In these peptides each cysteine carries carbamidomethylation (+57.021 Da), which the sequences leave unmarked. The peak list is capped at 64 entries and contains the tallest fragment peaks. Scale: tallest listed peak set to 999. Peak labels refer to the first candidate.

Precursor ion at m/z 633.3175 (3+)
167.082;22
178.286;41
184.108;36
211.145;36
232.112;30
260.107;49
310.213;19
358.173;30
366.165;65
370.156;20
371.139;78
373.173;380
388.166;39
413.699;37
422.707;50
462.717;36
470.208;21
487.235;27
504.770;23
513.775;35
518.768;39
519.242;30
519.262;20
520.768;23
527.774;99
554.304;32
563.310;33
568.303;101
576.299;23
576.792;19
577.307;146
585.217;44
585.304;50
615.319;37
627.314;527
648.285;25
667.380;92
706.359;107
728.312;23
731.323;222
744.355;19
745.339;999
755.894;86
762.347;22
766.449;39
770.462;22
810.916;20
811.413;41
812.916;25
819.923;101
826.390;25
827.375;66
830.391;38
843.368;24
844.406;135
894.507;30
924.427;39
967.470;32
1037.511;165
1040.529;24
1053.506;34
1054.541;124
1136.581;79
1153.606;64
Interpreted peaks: nothing assigned
Peptide: none found

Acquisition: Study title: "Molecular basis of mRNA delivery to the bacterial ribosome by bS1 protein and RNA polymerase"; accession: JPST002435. The sample is from Escherichia coli. The sample: fraction: peptide SEC fraction 10. Proteolytic enzyme: trypsin. The fragmentation method was HCD, and the measurements were made on Orbitrap Fusion Lumos.